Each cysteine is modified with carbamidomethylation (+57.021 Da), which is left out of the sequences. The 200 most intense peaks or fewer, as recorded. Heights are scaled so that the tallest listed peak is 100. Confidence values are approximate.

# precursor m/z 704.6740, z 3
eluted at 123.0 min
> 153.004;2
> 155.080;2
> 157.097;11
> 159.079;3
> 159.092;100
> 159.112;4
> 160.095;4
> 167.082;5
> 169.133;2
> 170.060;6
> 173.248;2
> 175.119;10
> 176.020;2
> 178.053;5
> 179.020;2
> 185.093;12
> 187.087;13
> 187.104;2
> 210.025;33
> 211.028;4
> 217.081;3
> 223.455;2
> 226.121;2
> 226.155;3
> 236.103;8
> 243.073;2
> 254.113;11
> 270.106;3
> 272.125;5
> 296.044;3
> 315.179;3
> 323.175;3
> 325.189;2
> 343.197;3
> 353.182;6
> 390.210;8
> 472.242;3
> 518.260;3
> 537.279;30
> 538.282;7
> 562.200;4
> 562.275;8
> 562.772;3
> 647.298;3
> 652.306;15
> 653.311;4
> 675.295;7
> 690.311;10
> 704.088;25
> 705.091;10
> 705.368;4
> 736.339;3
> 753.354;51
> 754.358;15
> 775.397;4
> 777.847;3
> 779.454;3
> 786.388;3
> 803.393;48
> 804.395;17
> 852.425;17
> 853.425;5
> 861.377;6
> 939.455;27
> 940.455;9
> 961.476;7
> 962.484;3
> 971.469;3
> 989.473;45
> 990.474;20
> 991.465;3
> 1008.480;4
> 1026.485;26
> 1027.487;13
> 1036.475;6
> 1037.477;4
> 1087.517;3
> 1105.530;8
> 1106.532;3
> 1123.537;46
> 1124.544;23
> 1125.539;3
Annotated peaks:
internal PS-CO	157.097
imm. W	159.092
imm. W M+1	160.095
internal PS-H2O	167.082
y1+	175.119
internal PS	185.093
internal TD	217.081
b2+	226.155
internal PSS-H2O	254.113
internal PSS	272.125
b3-H2O+	323.175
y3+	390.210
internal PSSVT	472.242
y4+	537.279
y4+ M+1	538.282
y10++	562.275
y10++ M+1	562.772
y5+	652.306
y5+ M+1	653.311
internal PDGYEL	675.295
b6+	690.311
y6+	753.354
y6+ M+1	754.358
a7+	775.397
b7+	803.393
b7+ M+1	804.395
y7+	852.425
y7+ M+1	853.425
y8+	939.455
y8+ M+1	940.455
a8+	961.476
a8+ M+1	962.484
b8-H2O+	971.469
b8+	989.473
b8+ M+1	990.474
y9-H2O+	1008.480
y9+	1026.485
y9+ M+1	1027.487
y10-H2O+	1105.530
y10-H2O+ M+1	1106.532
y10+	1123.537
y10+ M+1	1124.544
y10+ M+2	1125.539
Matches:
#1 KPDGYELWPSSVTDFSQR (0.99)
Chemical formula: C95H138N24O31 | Monoisotopic mass: 2110.9960 Da | Precursor error: +2.0 ppm | Intensity explained: 77% | Bonds covered: 12 of 17 | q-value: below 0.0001 | Neutral mass: 2111.000 Da | Residues whose order the peaks leave open: K1-P2, D3-E6, S16-Q17

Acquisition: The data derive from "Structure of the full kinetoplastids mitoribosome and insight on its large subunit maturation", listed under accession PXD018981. The study covers Leishmania tarentolae and Trypanosoma cruzi cruzi. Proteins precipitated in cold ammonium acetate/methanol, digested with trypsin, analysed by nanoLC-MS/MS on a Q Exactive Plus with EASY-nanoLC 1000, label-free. Proteins were subjected to digestion with trypsin. The spectra were recorded with HCD fragmentation.